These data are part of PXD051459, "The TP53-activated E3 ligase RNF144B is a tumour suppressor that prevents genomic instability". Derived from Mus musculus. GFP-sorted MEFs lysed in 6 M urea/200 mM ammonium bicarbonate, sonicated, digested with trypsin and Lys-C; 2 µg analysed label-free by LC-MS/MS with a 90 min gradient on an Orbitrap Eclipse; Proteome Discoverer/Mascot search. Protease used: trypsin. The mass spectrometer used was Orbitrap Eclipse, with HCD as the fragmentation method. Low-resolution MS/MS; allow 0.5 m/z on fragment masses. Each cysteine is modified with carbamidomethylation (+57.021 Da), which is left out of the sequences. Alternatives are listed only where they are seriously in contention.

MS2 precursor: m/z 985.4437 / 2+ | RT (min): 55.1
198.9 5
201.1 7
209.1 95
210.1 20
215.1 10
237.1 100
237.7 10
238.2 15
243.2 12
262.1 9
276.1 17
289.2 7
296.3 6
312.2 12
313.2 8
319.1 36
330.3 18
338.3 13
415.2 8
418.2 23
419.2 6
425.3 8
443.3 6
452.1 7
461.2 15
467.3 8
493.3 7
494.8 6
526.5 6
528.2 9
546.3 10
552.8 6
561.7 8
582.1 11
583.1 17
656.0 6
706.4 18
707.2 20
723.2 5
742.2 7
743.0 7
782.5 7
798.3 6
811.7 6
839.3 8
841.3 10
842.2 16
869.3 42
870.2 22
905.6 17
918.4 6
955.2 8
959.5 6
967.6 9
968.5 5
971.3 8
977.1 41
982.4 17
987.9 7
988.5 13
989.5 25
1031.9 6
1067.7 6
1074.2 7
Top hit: HVTEDCVFIYCQVGDK (prob. 99%)
Elemental formula: C85H128N22O28S2
Intensity explained: 49%
Protein: Thioredoxin domain-containing protein 17 (Txndc17, Q9CQM5)
Taxon: Mus musculus
Observed mass: 1968.873 Da
Peak assignments:
262.1	y2
319.1	y3
418.2	y4
546.3	y5
706.4	y6
869.3	y7
982.4	y8
237.1	b2
338.3	b3
467.3	b4
582.1	b5
742.2	b6
841.3	b7
988.5	b8
528.2	y5-H2O
209.1	a2
419.2	y4+i
870.2	y7+i